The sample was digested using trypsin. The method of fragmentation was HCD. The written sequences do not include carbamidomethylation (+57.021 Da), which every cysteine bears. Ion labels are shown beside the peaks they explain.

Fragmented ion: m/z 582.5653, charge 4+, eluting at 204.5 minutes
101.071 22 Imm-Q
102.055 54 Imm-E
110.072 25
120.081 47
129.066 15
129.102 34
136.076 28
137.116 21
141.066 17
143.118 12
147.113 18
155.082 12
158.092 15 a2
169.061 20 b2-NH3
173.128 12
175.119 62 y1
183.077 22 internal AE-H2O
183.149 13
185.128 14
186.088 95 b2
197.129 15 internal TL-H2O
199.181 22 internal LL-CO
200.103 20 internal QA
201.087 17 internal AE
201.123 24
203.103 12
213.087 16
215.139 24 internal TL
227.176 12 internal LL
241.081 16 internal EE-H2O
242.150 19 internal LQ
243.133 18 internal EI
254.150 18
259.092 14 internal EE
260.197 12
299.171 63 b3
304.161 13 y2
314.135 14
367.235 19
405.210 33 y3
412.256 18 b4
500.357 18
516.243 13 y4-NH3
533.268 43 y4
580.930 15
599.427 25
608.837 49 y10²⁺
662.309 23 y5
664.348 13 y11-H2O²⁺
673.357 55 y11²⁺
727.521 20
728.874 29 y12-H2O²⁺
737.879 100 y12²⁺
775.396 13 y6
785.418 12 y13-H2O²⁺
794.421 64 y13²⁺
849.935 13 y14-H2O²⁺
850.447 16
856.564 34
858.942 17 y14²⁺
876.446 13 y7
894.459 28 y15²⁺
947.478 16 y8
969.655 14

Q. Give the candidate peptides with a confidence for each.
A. ANLLQAEIEELRATLEQTER, 99%

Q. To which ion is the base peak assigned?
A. m/z 737.879, ion y12²⁺, the last 12 residues (EELRATLEQTER), charge 2+.

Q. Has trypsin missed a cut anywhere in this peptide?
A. 1, C-terminal to R12.

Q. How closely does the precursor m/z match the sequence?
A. The mass error is +8.3 ppm, as the calculated m/z is 582.5605.